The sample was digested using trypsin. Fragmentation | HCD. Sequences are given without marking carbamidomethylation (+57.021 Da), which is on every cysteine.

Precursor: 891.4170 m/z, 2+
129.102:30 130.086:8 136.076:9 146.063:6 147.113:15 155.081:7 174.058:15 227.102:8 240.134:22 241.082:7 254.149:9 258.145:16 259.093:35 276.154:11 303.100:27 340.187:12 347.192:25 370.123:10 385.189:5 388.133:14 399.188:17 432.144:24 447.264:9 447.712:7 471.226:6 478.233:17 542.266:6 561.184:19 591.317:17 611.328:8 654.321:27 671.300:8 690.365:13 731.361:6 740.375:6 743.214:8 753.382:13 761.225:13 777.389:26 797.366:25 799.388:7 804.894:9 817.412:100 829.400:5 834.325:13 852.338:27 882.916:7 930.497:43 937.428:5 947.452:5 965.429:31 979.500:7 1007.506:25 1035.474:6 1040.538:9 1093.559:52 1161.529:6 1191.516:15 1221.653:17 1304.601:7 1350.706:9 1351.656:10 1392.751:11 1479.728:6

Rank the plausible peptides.
[+42.0106]-MEEEKYLPELMAEK
Confidence in the match: high, 99%
Lower-ranked matches: none close

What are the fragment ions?
147.11 -> y1; 276.15 -> y2; 347.19 -> y3; 478.23 -> y4; 591.32 -> y5; 817.41 -> y7; 930.50 -> y8; 1093.56 -> y9; 1221.65 -> y10; 611.33 -> y10^2; 1350.71 -> y11; 1479.73 -> y12; 740.38 -> y12^2; 804.89 -> y13^2; 174.06 -> b1; 303.10 -> b2; 432.14 -> b3; 561.18 -> b4; 852.34 -> b6; 965.43 -> b7; 1191.52 -> b9; 1304.60 -> b10; 129.10 -> y1-H2O; 130.09 -> y1-NH3; 258.15 -> y2-H2O; 731.36 -> y12-H2O^2; 834.33 -> b6-H2O; 146.06 -> a1; 937.43 -> a7; 882.92 -> precursor-NH3^2; 227.10 -> int(PE); 241.08 -> int(EE-H2O); 259.09 -> int(EE); 340.19 -> int(LPE); 370.12 -> int(EEE-H2O); 388.13 -> int(EEE); 471.23 -> int(PELM); 542.27 -> int(PELMA); 136.08 -> imm. Y

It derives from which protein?
KH domain-containing, RNA-binding, signal transduction-associated protein 2 (KHDRBS2, Q5VWX1), residues 1 to 14.